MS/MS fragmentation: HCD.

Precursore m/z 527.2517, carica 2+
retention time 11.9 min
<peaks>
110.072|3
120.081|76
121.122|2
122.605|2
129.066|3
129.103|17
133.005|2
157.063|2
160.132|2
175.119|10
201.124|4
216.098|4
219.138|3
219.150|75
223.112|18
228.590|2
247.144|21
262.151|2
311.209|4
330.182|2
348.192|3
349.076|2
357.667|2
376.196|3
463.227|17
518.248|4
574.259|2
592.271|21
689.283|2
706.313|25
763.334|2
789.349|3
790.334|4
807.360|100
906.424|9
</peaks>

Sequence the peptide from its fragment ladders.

The 2+ precursor at m/z 527.2517 corresponds to a neutral mass of 1052.489 Da.

The y-ion series, read from the C-terminus, with a start of 19.018 (water plus a proton):
y1 175.119: +156.101 = R
y2 262.151: +87.032 = S
y3 376.196: +114.045 = N
y4 463.227: +87.031 = S
y5 592.271: +129.044 = E
y6 706.313: +114.042 = N
y7 807.360: +101.047 = T
y8 906.424: +99.064 = V
End of the y ladder to MH+: 147.07 = F

b series read N-terminus first; origin at a proton (1.007):
b2 247.144: +246.137 = a gap that may be F + V (this step gives no order)
b3 348.192: +101.048 = T

The matching peptide is FVTNESNSR; 1052.489 Da is its calculated mass.

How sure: high, 99%
Labelled peaks:
120.081 imm. F
175.119 y1
201.124 VT internal
216.098 TN internal
219.150 a2
223.112 y4-H2O 2+
247.144 b2
262.151 y2
330.182 b3-H2O
348.192 b3
376.196 y3
463.227 y4
518.248 p-H2O 2+
592.271 y5
689.283 y6-NH3
706.313 y6
789.349 y7-H2O
790.334 y7-NH3
807.360 y7
906.424 y8